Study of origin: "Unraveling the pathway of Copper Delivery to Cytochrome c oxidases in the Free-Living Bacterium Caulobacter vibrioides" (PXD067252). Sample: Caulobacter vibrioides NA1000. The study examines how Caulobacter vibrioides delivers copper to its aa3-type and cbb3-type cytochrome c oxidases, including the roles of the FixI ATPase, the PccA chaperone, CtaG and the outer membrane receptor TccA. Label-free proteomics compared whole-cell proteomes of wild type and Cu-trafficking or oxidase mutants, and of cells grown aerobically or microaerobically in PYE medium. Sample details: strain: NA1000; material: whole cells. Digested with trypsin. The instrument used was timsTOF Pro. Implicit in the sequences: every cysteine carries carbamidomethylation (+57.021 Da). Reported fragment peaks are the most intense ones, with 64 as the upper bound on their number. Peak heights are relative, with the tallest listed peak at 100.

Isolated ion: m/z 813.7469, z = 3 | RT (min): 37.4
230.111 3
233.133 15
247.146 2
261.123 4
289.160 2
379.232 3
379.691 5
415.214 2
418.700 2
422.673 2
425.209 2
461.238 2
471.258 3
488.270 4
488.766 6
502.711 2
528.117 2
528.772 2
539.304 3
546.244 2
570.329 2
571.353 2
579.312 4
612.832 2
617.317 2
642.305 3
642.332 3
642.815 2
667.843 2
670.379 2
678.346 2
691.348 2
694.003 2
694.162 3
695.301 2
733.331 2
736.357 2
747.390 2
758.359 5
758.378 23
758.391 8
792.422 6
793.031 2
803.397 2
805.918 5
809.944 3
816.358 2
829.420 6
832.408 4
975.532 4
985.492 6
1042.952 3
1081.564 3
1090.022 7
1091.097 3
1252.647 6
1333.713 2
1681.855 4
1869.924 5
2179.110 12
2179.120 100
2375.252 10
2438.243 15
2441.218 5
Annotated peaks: 289.160 (y3+ +GGR), 758.378 (y8+), 379.691 (y8++), 829.420 (y9+ +A), 415.214 (y9++), 528.772 (y11++ +QV), 1869.924 (y18+), 2179.110 (y21+ +PLV), 261.123 (b2+ +M[+15.9949]I), 471.258 (b4+ +PL), 570.329 (b5+ +V), 805.918 (b14++), 1681.855 (b15+ +A), 233.133 (a2+)
Hits: {"M[+15.9949]IPLVYSHPEVTQVAPLDGSGGR": "90%"}
Calculated monoisotopic mass: 2438.2264 Da; Precursor error: -3.1 ppm; Matched intensity: 25%; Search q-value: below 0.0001; Source protein: ABC-type transporter, permease component (CCNA_02172, A0A0H3C964); Neutral mass: 2438.219 Da